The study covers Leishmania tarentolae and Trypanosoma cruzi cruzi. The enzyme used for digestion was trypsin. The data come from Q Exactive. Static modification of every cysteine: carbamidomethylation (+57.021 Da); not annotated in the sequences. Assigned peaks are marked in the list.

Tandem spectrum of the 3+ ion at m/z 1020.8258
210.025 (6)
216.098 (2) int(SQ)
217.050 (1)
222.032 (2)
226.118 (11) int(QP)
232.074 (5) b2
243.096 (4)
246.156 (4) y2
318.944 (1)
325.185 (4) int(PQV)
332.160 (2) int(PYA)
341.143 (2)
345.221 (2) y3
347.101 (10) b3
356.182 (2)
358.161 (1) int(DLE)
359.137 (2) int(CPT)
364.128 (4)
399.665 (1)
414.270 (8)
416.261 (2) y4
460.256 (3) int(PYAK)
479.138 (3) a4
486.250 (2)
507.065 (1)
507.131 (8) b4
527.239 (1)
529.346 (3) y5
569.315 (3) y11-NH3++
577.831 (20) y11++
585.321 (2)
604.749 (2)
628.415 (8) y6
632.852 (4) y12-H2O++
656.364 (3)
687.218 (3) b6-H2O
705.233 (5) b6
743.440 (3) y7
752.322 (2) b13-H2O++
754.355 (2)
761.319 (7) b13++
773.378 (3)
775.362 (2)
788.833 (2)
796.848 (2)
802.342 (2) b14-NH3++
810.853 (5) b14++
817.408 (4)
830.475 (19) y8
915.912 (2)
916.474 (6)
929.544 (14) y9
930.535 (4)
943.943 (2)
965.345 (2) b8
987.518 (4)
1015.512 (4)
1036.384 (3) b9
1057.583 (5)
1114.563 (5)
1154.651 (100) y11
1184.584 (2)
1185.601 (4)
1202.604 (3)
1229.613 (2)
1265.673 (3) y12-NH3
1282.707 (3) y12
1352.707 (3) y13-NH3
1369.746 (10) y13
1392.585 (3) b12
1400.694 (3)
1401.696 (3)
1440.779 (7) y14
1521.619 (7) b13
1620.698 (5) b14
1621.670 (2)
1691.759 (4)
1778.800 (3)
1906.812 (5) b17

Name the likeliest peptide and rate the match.
CADCPTPYAKDLEVASQPQVSDVLAVAR
Confidence: 99%

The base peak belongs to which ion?
The peak at m/z 1154.651 is assigned to y11, which represents the last 11 residues (PQVSDVLAVAR), charge 1+.